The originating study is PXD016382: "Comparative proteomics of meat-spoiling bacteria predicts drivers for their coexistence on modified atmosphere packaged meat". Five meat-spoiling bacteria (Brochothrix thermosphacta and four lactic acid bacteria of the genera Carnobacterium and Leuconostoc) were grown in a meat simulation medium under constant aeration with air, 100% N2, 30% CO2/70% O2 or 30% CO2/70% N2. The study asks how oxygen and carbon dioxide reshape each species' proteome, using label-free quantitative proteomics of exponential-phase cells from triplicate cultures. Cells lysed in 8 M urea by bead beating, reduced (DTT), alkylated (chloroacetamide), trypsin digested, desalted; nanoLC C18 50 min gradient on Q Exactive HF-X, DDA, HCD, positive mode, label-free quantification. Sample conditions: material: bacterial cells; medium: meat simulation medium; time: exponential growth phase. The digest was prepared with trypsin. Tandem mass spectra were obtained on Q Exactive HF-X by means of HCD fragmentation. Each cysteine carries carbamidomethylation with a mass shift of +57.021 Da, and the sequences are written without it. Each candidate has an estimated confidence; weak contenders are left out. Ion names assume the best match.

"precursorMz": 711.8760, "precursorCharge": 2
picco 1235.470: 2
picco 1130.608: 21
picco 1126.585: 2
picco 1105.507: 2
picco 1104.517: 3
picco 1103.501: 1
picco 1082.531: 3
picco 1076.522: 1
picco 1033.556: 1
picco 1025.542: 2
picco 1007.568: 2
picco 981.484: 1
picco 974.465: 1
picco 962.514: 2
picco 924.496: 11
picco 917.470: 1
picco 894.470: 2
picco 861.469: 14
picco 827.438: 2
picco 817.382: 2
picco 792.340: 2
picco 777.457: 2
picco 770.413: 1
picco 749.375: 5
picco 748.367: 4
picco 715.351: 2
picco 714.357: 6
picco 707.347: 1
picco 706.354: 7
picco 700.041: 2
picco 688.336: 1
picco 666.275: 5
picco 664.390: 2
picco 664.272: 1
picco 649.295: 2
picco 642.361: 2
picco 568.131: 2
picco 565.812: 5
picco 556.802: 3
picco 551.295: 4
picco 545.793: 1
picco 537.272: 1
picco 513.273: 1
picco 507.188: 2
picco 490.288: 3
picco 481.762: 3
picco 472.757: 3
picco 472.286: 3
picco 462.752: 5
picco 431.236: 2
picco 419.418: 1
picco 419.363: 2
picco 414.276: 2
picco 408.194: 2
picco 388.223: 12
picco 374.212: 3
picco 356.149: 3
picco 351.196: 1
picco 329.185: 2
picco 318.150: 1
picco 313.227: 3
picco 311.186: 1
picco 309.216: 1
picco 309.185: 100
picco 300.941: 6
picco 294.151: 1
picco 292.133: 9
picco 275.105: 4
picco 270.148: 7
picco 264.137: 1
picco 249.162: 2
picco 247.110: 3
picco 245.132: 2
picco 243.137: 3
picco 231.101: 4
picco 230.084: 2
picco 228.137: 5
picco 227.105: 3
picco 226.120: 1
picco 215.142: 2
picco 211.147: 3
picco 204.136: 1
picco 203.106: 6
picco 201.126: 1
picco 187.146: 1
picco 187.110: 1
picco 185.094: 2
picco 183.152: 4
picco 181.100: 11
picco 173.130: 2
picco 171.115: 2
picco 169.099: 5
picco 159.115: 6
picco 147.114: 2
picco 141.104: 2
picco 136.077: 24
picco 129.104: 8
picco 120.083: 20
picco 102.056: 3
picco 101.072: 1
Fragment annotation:
y1	147.114
y2	294.151
y6	706.354
y8	981.484
y9	1082.531
b2	171.115
b3	228.137
y1-H2O	129.104
y6-H2O	688.336
y7-CH4SO	770.413
y7-NH3	817.382
Q immonium	101.072
E immonium	102.056
F immonium	120.083
Plausible peptides:
1) IGGLTFQPSEVM[Oxidation]K - good, 85%
Molecular formula: C63H103N15O20S | Theoretical neutral mass: 1421.7225 Da | Mass error: +10.5 ppm | Bond coverage: 7 of 12 | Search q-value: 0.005 | Species: Carnobacterium maltaromaticum | Order taken from the database: I1-G2, F6-Q7, P8-V11
Another precursor seems to contribute: TEKKPFYITTPIYYPSGK (3+, m/z 711.72): y2 204.136, b2 231.101, y4 388.223, y6 714.357, y7 827.438, y8 924.496, b8 1007.568, y9 1025.542, y10 1126.585